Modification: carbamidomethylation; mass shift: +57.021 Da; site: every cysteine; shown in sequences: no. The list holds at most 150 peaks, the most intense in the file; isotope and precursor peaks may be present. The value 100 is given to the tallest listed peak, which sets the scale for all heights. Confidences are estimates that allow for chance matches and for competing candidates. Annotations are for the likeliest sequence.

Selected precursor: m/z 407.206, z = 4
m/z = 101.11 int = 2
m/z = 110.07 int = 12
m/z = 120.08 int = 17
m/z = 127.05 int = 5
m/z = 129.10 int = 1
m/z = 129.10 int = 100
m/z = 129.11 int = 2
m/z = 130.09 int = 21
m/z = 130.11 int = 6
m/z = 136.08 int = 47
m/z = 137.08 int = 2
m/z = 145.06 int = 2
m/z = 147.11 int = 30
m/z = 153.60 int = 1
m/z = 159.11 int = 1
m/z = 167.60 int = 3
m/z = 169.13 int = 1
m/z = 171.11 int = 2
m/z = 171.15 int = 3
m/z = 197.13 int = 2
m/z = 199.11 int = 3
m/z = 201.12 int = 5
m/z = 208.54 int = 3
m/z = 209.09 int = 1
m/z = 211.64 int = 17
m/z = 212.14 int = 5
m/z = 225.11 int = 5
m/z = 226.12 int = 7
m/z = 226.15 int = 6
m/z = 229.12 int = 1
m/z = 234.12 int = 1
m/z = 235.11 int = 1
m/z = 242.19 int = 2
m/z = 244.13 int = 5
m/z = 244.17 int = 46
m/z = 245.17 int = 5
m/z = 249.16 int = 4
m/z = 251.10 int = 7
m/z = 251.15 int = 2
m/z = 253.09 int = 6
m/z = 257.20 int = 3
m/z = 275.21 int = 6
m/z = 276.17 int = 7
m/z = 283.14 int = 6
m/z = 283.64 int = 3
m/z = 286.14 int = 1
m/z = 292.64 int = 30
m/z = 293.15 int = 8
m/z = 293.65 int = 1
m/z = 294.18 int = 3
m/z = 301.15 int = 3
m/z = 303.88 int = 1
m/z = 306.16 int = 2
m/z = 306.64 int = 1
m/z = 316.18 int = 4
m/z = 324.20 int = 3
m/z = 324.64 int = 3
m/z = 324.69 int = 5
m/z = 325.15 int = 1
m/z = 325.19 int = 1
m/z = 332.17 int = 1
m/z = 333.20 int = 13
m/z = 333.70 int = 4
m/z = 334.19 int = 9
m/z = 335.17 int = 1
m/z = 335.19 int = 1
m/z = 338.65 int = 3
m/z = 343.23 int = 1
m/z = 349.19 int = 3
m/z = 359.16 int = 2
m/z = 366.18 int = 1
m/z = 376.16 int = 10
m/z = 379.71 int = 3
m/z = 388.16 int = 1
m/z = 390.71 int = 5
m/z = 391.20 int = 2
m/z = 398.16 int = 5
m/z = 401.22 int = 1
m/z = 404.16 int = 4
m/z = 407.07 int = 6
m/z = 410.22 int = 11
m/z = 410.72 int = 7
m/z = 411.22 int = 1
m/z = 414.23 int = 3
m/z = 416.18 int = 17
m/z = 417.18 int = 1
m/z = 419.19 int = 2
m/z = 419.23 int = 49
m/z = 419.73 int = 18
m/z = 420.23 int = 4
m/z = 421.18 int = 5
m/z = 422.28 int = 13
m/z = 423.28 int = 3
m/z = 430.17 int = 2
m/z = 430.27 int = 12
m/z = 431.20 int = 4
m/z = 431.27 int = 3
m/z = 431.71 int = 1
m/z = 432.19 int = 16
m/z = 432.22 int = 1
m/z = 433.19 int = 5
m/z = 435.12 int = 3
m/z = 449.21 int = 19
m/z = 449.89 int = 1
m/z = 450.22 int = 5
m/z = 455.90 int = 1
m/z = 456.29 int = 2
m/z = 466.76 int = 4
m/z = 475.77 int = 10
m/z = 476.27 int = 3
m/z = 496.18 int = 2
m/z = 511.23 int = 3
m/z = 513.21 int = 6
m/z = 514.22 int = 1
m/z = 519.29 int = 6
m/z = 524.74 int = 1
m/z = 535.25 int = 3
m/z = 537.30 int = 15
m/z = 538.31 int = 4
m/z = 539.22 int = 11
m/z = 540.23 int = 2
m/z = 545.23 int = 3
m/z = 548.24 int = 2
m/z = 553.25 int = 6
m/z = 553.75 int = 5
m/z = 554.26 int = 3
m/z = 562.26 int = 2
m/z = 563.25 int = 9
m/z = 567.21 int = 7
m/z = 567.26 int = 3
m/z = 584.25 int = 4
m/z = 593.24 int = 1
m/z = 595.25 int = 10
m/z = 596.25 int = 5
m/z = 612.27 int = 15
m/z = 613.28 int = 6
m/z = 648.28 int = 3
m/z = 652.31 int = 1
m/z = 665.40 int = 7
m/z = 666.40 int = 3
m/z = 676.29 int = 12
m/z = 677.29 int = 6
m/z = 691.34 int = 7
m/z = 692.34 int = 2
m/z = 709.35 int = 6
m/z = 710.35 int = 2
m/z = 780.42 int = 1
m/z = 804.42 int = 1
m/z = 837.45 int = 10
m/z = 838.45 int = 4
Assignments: {"101.11": "immonium K", "110.07": "immonium H", "120.08": "immonium F", "129.10": "y1-H2O", "130.09": "y1-NH3", "130.11": "y1-H2O 13C", "136.08": "immonium Y", "137.08": "immonium Y 13C", "147.11": "y1", "197.13": "b2-CH4SO", "211.64": "y3^2", "212.14": "y3^2 13C", "257.20": "y2-H2O", "275.21": "y2", "286.14": "internal IGD", "301.15": "internal GDK", "324.20": "y5-H2O^2", "324.69": "y5-NH3^2", "325.19": "y5-NH3^2 13C", "333.20": "y5^2", "333.70": "y5^2 13C", "334.19": "b3-CH4SO", "335.19": "b3-CH4SO 13C", "359.16": "internal DKD", "366.18": "internal LHD", "390.71": "y6^2", "391.20": "internal KDF", "410.22": "y7-H2O^2", "410.72": "y7-H2O^2 13C", "411.22": "y7-H2O^2 13C2", "414.23": "internal IGDK", "416.18": "internal GDKD", "417.18": "internal GDKD 13C", "419.23": "y7^2", "419.73": "y7^2 13C", "420.23": "y7^2 13C2", "422.28": "y3", "423.28": "y3 13C", "449.21": "b4-CH4SO", "450.22": "b4-CH4SO 13C", "455.90": "y11^3", "466.76": "y8-H2O^2", "475.77": "y8^2", "476.27": "y8^2 13C", "513.21": "b4", "514.22": "b4 13C", "519.29": "y4-H2O", "537.30": "y4", "538.31": "y4 13C", "612.27": "b5-CH4SO", "613.28": "b5-CH4SO 13C", "665.40": "y5", "666.40": "y5 13C", "780.42": "y6", "837.45": "y7", "838.45": "y7 13C"}
What it could be: {"M(ox)LHDYIGDKDFKK": 0.98}
PTMs: oxidation on M1
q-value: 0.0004

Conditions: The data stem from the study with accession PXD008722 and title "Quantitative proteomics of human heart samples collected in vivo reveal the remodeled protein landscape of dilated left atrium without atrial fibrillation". Material from Homo sapiens was analysed. Tissue homogenized, TCA precipitated, reduced/alkylated, Lys-C/trypsin in-solution digest, C18 SepPak desalting, high-pH reversed-phase prefractionation into 12 fractions; nano-LC C18 1 h gradient, Q Exactive HF, positive ESI, data-dependent Top12 HCD. Enzyme: trypsin. The peptide ions were fragmented by HCD.